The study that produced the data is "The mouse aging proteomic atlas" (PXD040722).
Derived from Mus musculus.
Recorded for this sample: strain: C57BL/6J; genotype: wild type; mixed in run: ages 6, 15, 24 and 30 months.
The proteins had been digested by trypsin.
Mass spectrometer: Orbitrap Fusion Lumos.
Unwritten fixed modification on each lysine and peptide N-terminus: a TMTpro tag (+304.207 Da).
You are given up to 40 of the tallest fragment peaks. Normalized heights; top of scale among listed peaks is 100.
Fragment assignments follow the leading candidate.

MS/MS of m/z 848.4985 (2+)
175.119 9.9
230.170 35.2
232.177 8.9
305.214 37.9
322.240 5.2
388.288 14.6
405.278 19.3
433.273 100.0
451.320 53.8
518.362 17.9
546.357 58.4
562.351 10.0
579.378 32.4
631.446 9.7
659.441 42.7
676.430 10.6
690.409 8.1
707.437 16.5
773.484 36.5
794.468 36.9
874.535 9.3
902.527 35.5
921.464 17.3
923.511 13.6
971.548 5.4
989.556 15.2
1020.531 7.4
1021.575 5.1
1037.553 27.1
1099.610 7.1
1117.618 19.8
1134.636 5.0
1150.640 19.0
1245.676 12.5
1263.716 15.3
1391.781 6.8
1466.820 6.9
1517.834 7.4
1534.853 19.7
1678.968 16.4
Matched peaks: 451.320 -> y1 +K | 579.378 -> y2 +Q | 707.437 -> y3 +Q | 794.468 -> y4 +S | 923.511 -> y5 +E | 1037.553 -> y6 +N | 1150.640 -> y7 +L | 1263.716 -> y8 +L | 433.273 -> b1 +Q | 546.357 -> b2 +L | 659.441 -> b3 +L | 773.484 -> b4 +N | 902.527 -> b5 +E | 989.556 -> b6 +S | 1117.618 -> b7 +Q | 1245.676 -> b8 +Q | 562.351 -> y2-NH3 | 690.409 -> y3-NH3 | 1020.531 -> y6-NH3 | 971.548 -> b6-H2O | 1099.610 -> b7-H2O | 405.278 -> a1 | 518.362 -> a2 | 631.446 -> a3 | 874.535 -> a5 | 305.214 -> whole tag
ID: QLLNESQQK
Posterior probability: 99%
Mass error: +0.7 ppm | Explained intensity: 80% | Bonds covered: 8 of 8 | Taxon: Mus musculus | Observed mass: 1694.982 Da